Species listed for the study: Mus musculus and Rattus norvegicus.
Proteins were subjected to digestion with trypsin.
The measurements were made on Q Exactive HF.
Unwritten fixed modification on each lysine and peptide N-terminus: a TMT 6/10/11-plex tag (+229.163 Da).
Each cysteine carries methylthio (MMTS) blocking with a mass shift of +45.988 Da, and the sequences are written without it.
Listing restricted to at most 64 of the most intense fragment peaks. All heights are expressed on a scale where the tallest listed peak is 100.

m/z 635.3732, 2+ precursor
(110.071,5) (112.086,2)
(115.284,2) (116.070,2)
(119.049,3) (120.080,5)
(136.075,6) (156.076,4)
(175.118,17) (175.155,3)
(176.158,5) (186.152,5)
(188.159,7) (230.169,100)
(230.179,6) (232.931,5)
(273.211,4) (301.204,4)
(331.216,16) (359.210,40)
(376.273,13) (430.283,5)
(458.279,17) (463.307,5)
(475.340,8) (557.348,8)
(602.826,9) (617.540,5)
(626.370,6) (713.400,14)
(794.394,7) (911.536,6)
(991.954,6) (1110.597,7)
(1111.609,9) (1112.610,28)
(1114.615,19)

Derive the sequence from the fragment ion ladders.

The uncharged mass of the precursor at m/z 635.3732 (2+) is 1268.732 Da.

y series, read from the C-terminus, beginning at water plus a proton (19.018):
y1 376.273: +357.255 = K(+229.16)
y2 463.307: +87.034 = S
y3 626.370: +163.063 = Y
y4 713.400: +87.030 = S
y6 911.536: +198.136 = perhaps V + V
Final y -> MH+: 358.20 = E with the terminal +229.16

b ions read from the N-terminal end; the starting point is a proton (1.007):
b1 359.210: +358.203 = E with the terminal +229.16
b2 458.279: +99.069 = V
b3 557.348: +99.069 = V

Peptide matched to the spectrum: EVVSYSK, computed mass 1268.738 Da.

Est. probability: 0.99
Peak labels:
230.169 → cleaved tag
359.210 → b1
458.279 → b2
331.216 → a1
713.400 → y4
376.273 → y1
557.348 → b3
136.075 → imm. Y
911.536 → y6
626.370 → y3
463.307 → y2
430.283 → a2